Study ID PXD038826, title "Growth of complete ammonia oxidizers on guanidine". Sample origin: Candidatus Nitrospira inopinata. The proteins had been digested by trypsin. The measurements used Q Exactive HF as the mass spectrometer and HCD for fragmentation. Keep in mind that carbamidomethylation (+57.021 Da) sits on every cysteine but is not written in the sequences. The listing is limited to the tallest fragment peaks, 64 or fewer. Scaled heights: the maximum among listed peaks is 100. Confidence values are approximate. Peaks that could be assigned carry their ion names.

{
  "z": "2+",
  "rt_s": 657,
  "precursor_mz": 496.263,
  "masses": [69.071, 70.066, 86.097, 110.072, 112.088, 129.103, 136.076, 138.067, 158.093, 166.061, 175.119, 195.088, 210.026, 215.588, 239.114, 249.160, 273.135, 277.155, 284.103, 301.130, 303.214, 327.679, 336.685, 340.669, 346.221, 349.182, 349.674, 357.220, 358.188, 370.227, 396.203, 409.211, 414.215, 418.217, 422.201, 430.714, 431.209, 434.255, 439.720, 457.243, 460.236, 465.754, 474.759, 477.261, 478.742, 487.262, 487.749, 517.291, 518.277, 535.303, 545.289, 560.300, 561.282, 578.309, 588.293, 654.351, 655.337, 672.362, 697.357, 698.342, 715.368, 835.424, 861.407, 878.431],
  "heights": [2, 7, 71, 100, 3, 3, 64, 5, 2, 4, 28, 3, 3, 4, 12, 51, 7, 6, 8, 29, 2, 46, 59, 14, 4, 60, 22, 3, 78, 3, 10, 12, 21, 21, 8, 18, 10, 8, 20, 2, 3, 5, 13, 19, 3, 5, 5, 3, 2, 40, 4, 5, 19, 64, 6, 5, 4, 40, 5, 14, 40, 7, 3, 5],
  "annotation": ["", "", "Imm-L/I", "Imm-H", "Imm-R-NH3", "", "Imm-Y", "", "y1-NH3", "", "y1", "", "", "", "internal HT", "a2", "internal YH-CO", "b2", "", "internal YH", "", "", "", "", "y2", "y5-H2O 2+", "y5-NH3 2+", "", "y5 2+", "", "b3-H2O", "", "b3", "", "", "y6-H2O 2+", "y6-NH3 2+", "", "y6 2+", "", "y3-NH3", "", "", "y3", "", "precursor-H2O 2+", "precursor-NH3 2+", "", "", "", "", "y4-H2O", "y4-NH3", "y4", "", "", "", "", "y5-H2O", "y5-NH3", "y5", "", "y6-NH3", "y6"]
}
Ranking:
1. IYHTMK[Carbamyl]R - 0.90
Molecular formula: C43H70N14O11S | Calculated monoisotopic mass: 990.5069 Da | Backbone bonds with an ion: 6 of 6 | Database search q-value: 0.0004 | Protein match: Aconitate hydratase A (acnA, A0A0S4KU51) | Organism: Candidatus Nitrospira | Observed mass: 990.511 Da | Order not fixed by the main ion series: none